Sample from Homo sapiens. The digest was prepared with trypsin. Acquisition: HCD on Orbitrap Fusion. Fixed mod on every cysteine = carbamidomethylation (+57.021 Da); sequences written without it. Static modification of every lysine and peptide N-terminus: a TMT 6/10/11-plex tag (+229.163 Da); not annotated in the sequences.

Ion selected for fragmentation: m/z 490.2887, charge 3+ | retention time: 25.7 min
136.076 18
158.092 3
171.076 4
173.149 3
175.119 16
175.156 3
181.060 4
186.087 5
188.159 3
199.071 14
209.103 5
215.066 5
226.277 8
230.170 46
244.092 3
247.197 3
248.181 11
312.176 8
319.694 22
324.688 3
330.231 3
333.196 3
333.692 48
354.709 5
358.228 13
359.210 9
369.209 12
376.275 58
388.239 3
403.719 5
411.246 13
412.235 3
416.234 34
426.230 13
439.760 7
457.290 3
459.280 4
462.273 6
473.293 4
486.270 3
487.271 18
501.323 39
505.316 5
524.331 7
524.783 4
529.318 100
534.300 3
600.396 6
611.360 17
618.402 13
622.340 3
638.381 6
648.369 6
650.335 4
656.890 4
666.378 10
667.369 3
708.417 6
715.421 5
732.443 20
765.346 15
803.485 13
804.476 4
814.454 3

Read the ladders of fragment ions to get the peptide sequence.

The precursor, m/z 490.2887 with charge state 3+, has neutral mass 1467.844 Da.

y series, C-terminal residue first, counted from water plus a proton (19.018):
y1 376.275: +357.257 = K(+229.16)
y3 618.402: +242.127 = tentatively E + L/I, order unknown
y4 732.443: +114.041 = N
y5 803.485: +71.042 = A
Last y -> MH+ (whole peptide): 665.37 = a stretch of undetermined residues

b series, reading in from the N-terminus, initial value a proton (1.007):
b1 359.210: +358.203 = E with the terminal +229.16
b2 416.234: +57.024 = G
b3 529.318: +113.084 = L/I
b4 666.378: +137.060 = H

Sequence with mass gaps: EGLHAN<242.127>K. Each L may be isoleucine.

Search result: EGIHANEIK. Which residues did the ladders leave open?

242.127 Da is EI, whose residues add up to 242.127.
Total: 1467.845 Da calculated, 1467.844 Da from the precursor.

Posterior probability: 99%
Peaks accounted for: 529.318 is b3, 376.275 is y1, 333.692 is b4++, 230.170 is tag ion, 501.323 is a3, 416.234 is b2, 732.443 is y4, 618.402 is y3, 803.485 is y5, 426.230 is b6++, 369.209 is b5++, 666.378 is b4, 359.210 is b1, 648.369 is b4-H2O, 600.396 is y3-H2O, 638.381 is a4, 715.421 is y4-NH3, 186.087 is int. AN, 209.103 is int. HA, 244.092 is int. NE, 388.239 is a2, 158.092 is int. AN-CO, 324.688 is b4-H2O++